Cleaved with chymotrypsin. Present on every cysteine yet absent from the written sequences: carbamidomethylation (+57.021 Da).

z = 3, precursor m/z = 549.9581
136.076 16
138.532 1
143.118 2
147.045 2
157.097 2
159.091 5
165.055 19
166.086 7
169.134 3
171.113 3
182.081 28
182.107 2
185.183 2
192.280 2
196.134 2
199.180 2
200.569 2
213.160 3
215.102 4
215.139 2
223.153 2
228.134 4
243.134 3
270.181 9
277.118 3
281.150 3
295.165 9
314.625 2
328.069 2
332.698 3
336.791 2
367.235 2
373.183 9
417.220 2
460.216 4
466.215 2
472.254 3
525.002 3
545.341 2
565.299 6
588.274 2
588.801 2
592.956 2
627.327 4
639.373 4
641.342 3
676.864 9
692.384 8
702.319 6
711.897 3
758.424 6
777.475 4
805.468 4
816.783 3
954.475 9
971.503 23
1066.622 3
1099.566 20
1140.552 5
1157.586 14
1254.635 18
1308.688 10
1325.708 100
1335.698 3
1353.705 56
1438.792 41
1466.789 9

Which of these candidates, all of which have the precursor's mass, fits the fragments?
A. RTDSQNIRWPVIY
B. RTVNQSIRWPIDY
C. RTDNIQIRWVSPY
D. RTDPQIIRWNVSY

The answer is A, RTDSQNIRWPVIY. Matches among the b and y ions: 11 for A, 2 for B, 3 for C and 3 for D.

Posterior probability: 0.99
Explained peaks:
- 136.076: immonium Y
- 159.091: immonium W
- 182.081: y1
- 295.165: y2
- 373.183: b3
- 460.216: b4
- 588.274: b5
- 702.319: b6
- 954.475: b8-17
- 971.503: b8
- 1140.552: b9-17
- 1157.586: b9
- 1254.635: b10
- 1325.708: a11
- 1335.698: b11-18
- 1353.705: b11
- 1438.792: a12
- 1466.789: b12